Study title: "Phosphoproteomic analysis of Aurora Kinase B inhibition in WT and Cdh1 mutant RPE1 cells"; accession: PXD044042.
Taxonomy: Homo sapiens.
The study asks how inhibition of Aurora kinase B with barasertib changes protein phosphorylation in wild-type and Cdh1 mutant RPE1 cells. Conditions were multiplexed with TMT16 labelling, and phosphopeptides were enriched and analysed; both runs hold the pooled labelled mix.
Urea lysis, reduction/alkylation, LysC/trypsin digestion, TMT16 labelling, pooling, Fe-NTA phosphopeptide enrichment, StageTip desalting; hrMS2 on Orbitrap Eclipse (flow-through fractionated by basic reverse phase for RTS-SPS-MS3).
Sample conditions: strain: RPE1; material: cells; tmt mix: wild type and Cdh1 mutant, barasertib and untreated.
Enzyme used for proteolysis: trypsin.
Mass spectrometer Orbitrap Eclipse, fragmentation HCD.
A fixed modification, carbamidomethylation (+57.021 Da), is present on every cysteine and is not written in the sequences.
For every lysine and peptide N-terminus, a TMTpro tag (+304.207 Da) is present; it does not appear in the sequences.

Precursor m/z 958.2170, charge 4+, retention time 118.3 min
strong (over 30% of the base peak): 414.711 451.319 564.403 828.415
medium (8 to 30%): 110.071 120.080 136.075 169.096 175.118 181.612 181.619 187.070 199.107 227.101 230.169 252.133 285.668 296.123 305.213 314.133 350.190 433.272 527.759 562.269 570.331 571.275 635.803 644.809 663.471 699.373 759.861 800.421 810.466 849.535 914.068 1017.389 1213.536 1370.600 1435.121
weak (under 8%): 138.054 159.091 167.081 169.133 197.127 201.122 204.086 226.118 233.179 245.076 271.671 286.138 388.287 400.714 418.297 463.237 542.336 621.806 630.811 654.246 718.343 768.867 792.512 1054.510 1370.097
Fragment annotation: y1 +K (451.32) | y2 +I (564.40) | y3 +V (663.47) | y4 +E (792.51) | y5 +G (849.54) | b1 +Q (433.27) | b2 +H (570.33) | b2++ (285.67) | b3 +E (699.37) | b3++ (350.19) | b4 +E (828.42) | b4++ (414.71) | b5++ +P (463.24) | b6 +E (1054.51) | b6++ (527.76) | b7++ +S (571.28) | b8++ +F (644.81) | b9++ +F (718.34) | b10++ +T (768.87) | b21++ (1370.10) | b7-H2O++ (562.27) | b8-H2O++ (635.80) | b10-H2O++ (759.86) | a2 (542.34) | a4 (800.42) | int(DA) (187.07) | int(EP-CO) (199.11) | int(EP) (227.10) | int(DE) (245.08) | int(GEV) (286.14) | int(PES-H2O) (296.12) | int(PES) (314.13) | imm(H) (110.07) | imm(F) (120.08) | imm(W) (159.09) | cleaved tag (305.21) | b21++ isotope (1370.60)
Leading candidate: QHEEPESFFTWFTDHSDAGADELGEVIK
Reliability: 99%
Alternative assignments: -
Modified residues: only the fixed ones; Formula: C160[13C]14H251N37[15N]4O56; Precursor error: -0.4 ppm; Share of listed intensity explained: 76%; Bonds covered: 16 of 27; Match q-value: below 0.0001; Protein match: Protein SET (SET, Q01105); Species: Homo sapiens